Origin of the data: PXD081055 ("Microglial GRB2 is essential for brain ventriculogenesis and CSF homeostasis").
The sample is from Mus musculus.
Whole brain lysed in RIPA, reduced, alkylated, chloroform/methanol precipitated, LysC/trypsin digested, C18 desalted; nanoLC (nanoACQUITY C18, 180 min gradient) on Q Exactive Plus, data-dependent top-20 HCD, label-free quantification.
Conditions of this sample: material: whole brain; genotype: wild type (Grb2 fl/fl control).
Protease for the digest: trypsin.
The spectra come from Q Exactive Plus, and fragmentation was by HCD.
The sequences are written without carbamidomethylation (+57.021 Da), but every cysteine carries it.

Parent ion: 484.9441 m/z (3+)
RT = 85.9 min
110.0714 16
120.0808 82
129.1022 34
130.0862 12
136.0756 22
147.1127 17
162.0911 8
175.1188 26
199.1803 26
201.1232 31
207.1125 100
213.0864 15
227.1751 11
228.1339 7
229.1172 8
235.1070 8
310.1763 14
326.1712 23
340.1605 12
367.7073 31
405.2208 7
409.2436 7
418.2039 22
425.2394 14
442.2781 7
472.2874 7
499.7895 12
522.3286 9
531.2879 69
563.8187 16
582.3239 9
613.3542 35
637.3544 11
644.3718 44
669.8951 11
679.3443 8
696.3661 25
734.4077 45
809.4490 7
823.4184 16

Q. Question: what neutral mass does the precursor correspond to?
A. Computed: 1451.810 Da. Method: (m/z − 1.00728) × 3.

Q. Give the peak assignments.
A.
* 175.1188 = y1
* 201.1232 = a2
* 229.1172 = b2
* 340.1605 = internal PQN
* 418.2039 = y3
* 531.2879 = y4
* 582.3239 = b5
* 644.3718 = y5
* 679.3443 = b6-17
* 696.3661 = b6
* 809.4490 = b7

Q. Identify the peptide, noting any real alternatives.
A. DLKPQNLLINER
Confidence in the match: 0.99
Could also be: none close
Apparently also in the isolation window: SFPDIVYK, 2+, precursor 484.76. Ions: y1 147.1127, b2 235.1070, y2 310.1763, y3 409.2436, y4 522.3286, y5 637.3544, y6 734.4077